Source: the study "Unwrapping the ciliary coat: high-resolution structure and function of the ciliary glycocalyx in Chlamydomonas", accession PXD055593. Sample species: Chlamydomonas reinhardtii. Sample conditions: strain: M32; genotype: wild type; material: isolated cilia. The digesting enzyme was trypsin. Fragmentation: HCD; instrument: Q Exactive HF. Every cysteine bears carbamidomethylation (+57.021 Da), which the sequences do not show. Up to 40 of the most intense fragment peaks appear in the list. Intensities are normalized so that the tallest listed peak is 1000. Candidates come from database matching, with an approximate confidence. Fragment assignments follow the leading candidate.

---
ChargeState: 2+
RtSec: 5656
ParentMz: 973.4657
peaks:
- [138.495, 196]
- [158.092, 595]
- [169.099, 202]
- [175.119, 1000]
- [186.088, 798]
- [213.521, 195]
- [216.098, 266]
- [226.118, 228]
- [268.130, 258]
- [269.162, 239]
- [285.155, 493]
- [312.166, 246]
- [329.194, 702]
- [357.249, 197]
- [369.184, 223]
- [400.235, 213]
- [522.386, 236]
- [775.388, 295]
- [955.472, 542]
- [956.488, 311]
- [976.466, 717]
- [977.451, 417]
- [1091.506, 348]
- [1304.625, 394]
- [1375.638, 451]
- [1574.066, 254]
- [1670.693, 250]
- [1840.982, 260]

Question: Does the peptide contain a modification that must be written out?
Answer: No reportable modification.

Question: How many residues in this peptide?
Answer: 21 residues.

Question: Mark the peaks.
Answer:
y1: 175.119
y3: 329.194
y4: 400.235
y7: 775.388
y10: 976.466
y11: 1091.506
y14: 1304.625
y15: 1375.638
b2: 186.088
b3: 285.155
y3-NH3: 312.166
b3-NH3: 268.130
a2: 158.092
internal AP: 169.099
internal APG: 226.118

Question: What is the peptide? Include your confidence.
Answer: NAVNATAGGVDGGSPMFAPGR, probability 0.99

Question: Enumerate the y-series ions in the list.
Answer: y1, y3, y4, y7, y10, y11, y14 and y15.

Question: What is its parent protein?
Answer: Uncharacterized protein (CHLRE_09g395769v5, A0A2K3DEL0), residues 2117 to 2137.